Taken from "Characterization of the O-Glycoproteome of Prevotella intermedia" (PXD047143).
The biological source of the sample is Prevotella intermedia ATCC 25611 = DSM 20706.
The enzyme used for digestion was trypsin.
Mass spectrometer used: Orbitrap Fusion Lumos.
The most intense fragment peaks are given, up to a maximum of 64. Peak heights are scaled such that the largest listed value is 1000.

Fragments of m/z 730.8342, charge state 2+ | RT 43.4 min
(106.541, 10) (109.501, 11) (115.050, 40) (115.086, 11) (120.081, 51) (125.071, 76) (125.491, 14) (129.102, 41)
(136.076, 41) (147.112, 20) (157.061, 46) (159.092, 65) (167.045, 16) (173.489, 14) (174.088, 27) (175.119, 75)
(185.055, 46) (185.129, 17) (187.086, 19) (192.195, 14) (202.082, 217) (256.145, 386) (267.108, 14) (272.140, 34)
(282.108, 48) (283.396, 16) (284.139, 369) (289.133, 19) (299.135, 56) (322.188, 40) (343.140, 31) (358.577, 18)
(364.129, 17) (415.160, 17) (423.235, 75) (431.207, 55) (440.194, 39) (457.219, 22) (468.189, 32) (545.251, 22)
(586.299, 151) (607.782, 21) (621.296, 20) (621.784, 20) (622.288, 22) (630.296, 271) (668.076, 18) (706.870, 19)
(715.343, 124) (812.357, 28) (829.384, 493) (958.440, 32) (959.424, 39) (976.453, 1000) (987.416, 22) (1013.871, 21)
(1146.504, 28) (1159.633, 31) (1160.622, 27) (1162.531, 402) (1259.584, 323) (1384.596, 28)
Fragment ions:
120.081  imm(F)
136.076  imm(Y)
159.092  imm(W)
174.088  a2
175.119  y1
185.055  b2-NH3
202.082  b2
256.145  internal PW-CO
282.108  b3-NH3
284.139  internal PW
299.135  b3
322.188  y2
423.235  y3
431.207  internal PWF
468.189  b4-NH3
545.251  internal NPWF
586.299  y4
621.296  y9-H2O++
621.784  y9-NH3++
622.288  y9-NH3++ isotope
630.296  y9++
715.343  y5
812.357  y6-NH3
829.384  y6
958.440  y7-H2O
959.424  y7-NH3
976.453  y7
1162.531  y8
1259.584  y9
Assignment: SNPWFNEYTFR
Chance of being right: 99%
Modifications: none; Formula: C69H89N17O19; Termini: one end was not made by the enzyme; Stretches of unproven order: S1-N2